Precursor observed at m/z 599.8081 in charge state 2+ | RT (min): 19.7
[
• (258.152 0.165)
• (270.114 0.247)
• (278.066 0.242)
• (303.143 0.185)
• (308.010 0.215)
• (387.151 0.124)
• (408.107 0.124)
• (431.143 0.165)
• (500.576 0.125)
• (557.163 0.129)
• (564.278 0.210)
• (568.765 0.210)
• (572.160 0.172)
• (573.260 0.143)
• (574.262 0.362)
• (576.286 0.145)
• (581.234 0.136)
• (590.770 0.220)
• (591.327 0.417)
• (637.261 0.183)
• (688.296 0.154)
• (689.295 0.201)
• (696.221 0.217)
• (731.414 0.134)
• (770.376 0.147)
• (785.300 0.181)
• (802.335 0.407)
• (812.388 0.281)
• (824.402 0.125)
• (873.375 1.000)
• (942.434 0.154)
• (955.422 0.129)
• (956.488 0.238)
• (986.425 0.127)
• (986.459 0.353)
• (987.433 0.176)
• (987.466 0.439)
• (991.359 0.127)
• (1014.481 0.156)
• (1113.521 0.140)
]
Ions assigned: {"573.260": "y5", "688.296": "y6", "802.335": "y7", "873.375": "y8", "986.459": "y9", "785.300": "y7-NH3", "987.466": "y9 M+1"}
Assignment: LVLANDPDADR (weak, 50%); alternatively IVLANDPDADR (weak, 50%)
The I/L forms fit the peaks equally well.

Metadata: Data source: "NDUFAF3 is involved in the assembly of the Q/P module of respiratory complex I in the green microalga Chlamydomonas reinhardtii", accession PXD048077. The sample derives from Chlamydomonas reinhardtii. Sample details: material: purified mitochondria; extract: immunoprecipitation eluate. Digest: trypsin. The instrument was Q Exactive.